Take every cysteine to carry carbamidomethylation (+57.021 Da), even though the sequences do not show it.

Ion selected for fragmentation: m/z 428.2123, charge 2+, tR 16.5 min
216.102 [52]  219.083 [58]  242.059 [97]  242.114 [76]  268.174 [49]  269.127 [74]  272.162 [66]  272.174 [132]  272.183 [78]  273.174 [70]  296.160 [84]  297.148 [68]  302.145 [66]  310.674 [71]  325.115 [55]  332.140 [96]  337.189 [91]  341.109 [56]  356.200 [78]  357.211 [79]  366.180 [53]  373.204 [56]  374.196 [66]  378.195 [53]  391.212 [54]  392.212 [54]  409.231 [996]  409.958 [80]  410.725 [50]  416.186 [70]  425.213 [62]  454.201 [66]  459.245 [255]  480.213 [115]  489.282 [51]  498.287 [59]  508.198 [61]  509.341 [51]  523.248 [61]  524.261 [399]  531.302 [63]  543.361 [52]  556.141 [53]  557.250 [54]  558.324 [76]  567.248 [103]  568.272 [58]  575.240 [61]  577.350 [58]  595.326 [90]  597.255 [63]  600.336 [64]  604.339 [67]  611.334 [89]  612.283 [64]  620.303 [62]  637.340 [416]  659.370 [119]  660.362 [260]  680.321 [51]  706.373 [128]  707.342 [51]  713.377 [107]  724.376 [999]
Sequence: MSLDHPR (99%)
Modified residues: none; Formula: C35H58N12O11S; Calculated mass: 854.4069 Da; From protein: histidine kinase (CCNA_01363, A0A0H3C7R0); Position in protein: 209-215; Organism: Caulobacter vibrioides; Order not shown by the fragments: P6-R7
Matched peaks:
ion	m/z
b2+	219.08
y2+	272.17
internal LDH	366.18
y3-NH3+	392.21
y3+	409.23
y4+	524.26
y5-NH3+	620.30
y5+	637.34
y6-H2O+	706.37
y6-NH3+	707.34
y6+	724.38

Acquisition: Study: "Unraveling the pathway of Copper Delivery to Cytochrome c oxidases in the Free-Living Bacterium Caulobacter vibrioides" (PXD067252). Organism: Caulobacter vibrioides NA1000. Experimental condition: strain: NA1000; material: whole cells. Protein digestion was performed with trypsin. Measured on timsTOF Pro.